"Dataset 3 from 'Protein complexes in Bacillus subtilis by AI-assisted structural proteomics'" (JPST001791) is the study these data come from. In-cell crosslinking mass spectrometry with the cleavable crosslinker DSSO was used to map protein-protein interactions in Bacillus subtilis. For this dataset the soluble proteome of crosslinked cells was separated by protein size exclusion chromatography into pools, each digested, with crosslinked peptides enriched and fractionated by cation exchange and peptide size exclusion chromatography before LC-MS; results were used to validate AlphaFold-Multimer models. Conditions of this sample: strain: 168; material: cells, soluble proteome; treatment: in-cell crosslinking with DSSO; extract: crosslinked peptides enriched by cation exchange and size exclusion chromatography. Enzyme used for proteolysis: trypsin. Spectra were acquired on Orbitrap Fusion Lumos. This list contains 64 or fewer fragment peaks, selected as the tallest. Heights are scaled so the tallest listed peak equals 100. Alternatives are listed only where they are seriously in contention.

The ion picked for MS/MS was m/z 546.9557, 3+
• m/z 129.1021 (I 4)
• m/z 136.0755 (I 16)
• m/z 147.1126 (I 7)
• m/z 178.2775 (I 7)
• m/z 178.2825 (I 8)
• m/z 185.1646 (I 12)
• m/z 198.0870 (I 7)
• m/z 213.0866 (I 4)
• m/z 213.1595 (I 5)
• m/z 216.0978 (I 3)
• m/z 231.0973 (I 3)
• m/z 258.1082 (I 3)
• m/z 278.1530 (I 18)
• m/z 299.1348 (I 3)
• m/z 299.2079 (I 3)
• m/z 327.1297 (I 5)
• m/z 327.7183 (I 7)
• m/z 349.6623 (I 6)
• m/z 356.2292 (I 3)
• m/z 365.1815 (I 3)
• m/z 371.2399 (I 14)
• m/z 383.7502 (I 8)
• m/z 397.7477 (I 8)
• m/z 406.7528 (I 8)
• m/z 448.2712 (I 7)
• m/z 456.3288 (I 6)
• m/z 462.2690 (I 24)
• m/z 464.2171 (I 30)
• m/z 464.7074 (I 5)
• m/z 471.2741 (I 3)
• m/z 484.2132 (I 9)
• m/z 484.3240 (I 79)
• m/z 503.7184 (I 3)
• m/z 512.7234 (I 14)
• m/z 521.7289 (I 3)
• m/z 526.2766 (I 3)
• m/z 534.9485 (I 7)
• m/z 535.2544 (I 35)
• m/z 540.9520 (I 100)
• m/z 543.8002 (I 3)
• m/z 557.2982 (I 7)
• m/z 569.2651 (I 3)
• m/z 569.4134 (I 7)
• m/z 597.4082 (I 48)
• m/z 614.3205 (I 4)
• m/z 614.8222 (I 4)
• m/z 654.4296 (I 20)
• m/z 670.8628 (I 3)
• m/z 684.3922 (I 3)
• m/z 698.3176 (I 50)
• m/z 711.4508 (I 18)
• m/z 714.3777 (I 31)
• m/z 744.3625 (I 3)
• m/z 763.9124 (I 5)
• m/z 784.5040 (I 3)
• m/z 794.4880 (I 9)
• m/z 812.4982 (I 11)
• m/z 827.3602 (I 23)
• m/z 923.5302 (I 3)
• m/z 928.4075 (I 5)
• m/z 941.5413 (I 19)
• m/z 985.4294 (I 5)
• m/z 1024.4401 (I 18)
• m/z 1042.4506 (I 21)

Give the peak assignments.
y1-H2O 129.1021, immonium Y 136.0755, y1 147.1126, int GGT-H2O 198.0870, int TE-H2O 213.0866, int GGT 216.0978, int TE 231.0973, int AGE 258.1082, y2 278.1530, b5 2+ 299.2079, b6 2+ 327.7183, y6 2+ 349.6623, b7 2+ 356.2292, b3 371.2399, b8-H2O 2+ 397.7477, b8 2+ 406.7528, a4 456.3288, b9-H2O 2+ 462.2690, y4 464.2171, y8 2+ 464.7074, b9 2+ 471.2741, y9-H2O 2+ 484.2132, b4 484.3240, y10-H2O 2+ 512.7234, y10 2+ 521.7289, y5 535.2544, p-H2O 3+ 540.9520, b10-H2O 2+ 543.8002, y11-H2O 2+ 569.2651, a5 569.4134, b5 597.4082, b6 654.4296, y6 698.3176, b7 711.4508, a8 784.5040, b8-H2O 794.4880, b8 812.4982, y7 827.3602, b9-H2O 923.5302, y8 928.4075, b9 941.5413, y9 985.4294, y10-H2O 1024.4401, y10 1042.4506

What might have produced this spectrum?
RTILIGGTEYAGEMK [99%]

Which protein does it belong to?
Phosphoenolpyruvate carboxykinase (ATP) (pckA, P54418), residues 183 to 197.